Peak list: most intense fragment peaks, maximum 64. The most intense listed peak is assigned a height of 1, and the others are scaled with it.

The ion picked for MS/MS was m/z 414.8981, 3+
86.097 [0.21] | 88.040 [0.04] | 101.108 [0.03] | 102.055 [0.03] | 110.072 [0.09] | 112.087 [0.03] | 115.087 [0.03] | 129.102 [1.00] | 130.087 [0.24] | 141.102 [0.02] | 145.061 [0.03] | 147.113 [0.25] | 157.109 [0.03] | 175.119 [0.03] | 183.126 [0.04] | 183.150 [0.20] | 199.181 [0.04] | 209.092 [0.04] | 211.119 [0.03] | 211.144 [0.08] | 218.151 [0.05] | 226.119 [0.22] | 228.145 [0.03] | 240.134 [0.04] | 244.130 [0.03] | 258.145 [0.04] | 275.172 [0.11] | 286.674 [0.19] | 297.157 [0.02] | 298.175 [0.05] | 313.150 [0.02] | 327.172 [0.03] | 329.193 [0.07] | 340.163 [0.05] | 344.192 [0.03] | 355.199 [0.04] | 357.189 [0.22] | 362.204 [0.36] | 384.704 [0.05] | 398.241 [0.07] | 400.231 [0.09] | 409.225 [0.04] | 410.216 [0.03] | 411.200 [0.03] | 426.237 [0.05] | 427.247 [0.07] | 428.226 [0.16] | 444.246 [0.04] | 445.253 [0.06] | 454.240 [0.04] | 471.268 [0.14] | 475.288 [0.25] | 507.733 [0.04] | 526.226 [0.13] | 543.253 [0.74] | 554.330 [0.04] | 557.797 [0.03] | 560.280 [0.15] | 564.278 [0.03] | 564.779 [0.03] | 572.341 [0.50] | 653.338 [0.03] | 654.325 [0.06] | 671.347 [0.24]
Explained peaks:
L/I immonium	86.10
D immonium	88.04
K immonium	101.11
E immonium	102.06
R-NH3 immonium	112.09
y1-H2O	129.10
y1-NH3	130.09
internal SG	145.06
y1	147.11
internal PL-CO	183.15
b2-NH3	211.12
internal PL	211.14
y2	218.15
b2	228.15
internal DK	244.13
y3-NH3	258.15
y3	275.17
y6^2	286.67
internal PLS	298.18
b6-H2O^2	327.17
a3	329.19
b3-NH3	340.16
y4-H2O	344.19
internal PLSG	355.20
b3	357.19
y4	362.20
b7^2	384.70
a4	400.23
prec-NH3^3	409.23
b4-H2O	410.22
b4-NH3	411.20
internal PLSGA	426.24
b4	428.23
y5	475.29
b5-NH3	526.23
b5	543.25
y6-H2O	554.33
y6	572.34
b6-H2O	653.34
b6-NH3	654.33
b6	671.35
Peptide matches:
  RAEADKPLSGAK (0.99)
Chemical formula: C52H91N17O18
Backbone bonds with an ion: 10 of 11
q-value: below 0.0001
Species: Mytilus edulis
Observed mass: 1241.672 Da

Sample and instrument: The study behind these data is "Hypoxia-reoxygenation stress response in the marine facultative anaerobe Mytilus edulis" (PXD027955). The specimen is from Mytilus edulis. Sample details: material: digestive gland mitochondria; extract: phosphoprotein enrichment; treatment: normoxic control. The peptides result from digestion with trypsin. Source instrument: Q Exactive.